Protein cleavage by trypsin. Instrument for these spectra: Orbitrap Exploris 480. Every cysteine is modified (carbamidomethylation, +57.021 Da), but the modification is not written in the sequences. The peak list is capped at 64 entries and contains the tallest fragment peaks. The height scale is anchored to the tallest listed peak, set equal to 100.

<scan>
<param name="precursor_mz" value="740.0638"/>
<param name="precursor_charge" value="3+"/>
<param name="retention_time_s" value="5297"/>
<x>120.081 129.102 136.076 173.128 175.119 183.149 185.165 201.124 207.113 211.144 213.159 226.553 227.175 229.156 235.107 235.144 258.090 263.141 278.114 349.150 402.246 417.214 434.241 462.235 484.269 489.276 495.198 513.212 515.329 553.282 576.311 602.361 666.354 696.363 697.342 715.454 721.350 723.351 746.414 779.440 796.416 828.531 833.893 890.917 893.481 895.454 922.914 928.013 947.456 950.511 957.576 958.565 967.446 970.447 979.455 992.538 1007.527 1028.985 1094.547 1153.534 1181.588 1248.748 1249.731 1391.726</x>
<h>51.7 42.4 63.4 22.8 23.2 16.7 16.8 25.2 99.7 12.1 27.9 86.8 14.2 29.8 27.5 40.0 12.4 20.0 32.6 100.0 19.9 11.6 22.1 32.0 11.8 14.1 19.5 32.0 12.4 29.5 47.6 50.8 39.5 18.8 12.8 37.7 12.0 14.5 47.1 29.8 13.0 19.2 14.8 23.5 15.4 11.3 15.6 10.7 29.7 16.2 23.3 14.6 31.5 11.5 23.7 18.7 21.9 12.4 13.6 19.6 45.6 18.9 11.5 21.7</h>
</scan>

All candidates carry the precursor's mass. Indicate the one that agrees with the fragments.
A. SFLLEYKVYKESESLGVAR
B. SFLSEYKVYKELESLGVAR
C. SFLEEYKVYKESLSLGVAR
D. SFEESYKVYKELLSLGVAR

D, namely SFEESYKVYKELLSLGVAR. b and y ions with a match: 6 for A, 6 for B, 7 for C and 12 for D.

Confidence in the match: very likely
Close rivals: SFDESYKIYKELLSLGVAR (long shot)
Annotation for the first candidate: 120.08 -> immonium F; 136.08 -> immonium Y; 175.12 -> y1; 207.11 -> a2; 235.11 -> b2; 402.25 -> y4; 515.33 -> y5; 602.36 -> y6; 715.45 -> y7; 828.53 -> y8; 928.01 -> y16 2+; 957.58 -> y9; 970.45 -> b8; 992.54 -> y17 2+; 1248.75 -> y11